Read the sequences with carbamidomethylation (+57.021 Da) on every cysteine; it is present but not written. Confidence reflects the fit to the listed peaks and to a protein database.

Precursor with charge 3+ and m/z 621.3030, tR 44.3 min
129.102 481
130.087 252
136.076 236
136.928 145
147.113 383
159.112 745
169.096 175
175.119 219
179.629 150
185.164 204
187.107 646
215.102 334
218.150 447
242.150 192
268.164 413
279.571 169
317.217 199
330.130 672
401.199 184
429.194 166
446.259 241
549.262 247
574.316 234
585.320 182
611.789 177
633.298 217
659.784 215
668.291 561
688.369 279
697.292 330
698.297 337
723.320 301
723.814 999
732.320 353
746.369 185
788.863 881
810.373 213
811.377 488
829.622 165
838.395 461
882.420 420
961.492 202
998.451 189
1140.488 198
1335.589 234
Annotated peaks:
| m/z | ion |
|---|---|
| 147.113 | y1 |
| 218.150 | y2 |
| 317.217 | y3 |
| 159.112 | y3^2+ |
| 446.259 | y4 |
| 1335.589 | y11 |
| 668.291 | y11^2+ |
| 732.320 | y12^2+ |
| 788.863 | y13^2+ |
| 838.395 | y14^2+ |
| 187.107 | b2 |
| 129.102 | y1-18 |
| 130.087 | y1-17 |
| 659.784 | y11-17^2+ |
| 723.320 | y12-18^2+ |
| 723.814 | y12-17^2+ |
| 169.096 | b2-18 |
| 268.164 | b3-18 |
| 242.150 | int LQ |
Match: VSVLQNCEQDKDEVAK (99%)
Modified residues: only the fixed ones
Elemental formula: C76H128N22O30S
Mass error: -0.8 ppm
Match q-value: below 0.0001
Neutral mass: 1860.887 Da

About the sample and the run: The biological material was derived from Bacillus atrophaeus ATCC 9372. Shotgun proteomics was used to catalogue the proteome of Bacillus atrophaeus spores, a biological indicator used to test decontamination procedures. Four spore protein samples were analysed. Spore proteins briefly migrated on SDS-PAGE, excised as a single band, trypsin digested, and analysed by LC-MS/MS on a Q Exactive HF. Sample conditions: strain: ATCC 9372; material: spores; extract: SDS-PAGE single band, trypsin digest. The proteins underwent trypsin digestion. Instrument = Q Exactive HF.